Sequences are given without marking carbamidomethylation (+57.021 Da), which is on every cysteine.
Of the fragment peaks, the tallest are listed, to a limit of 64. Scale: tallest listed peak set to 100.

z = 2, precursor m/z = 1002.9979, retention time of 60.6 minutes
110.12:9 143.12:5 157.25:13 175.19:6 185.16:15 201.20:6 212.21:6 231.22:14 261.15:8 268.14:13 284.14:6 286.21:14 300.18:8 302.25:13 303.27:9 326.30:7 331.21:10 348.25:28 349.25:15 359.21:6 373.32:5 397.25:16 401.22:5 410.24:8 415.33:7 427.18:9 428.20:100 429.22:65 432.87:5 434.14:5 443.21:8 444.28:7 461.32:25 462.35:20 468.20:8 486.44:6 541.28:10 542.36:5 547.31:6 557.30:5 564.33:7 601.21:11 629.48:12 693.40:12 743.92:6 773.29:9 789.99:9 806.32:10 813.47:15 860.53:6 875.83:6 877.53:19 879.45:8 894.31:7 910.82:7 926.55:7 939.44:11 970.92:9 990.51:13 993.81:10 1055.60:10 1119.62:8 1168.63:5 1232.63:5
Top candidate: ALTEAN[+0.9840]GDIELAIENM[+15.9949]RK (95%)
Mods: deamidation on N6 and oxidation on M16 | Formula: C83H141N23O32S | Calculated monoisotopic mass: 2003.9834 Da | Precursor mass error: -1.1 ppm | Cleavages seen: 13 of 17 | Measured neutral mass: 2003.981 Da | Order taken from the database: A1-L2, G7-D8, N15-M16, R17-K18
Peak identities: a2 = 157.25; b2 = 185.16; b3-18 = 268.14; b3 = 286.21; y2 = 303.27; b4-18 = 397.25; b4 = 415.33; b5-18 = 468.20; b5 = 486.44; y4-17 = 547.31; y4 = 564.33; b6 = 601.21; y5 = 693.40; b8 = 773.29; y6 = 806.32; y7 = 877.53; y8 = 990.51; y9 = 1119.62; y10 = 1232.63

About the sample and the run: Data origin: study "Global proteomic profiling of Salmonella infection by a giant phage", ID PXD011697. The material is from Salmonella phage SPN3US. Conditions of this sample: material: cells; medium: M9CA medium with glucose. Peptides were produced with trypsin as the protease. Tandem mass spectra were obtained on Orbitrap Fusion Lumos. MS2 resolution: low (0.5 m/z tolerance).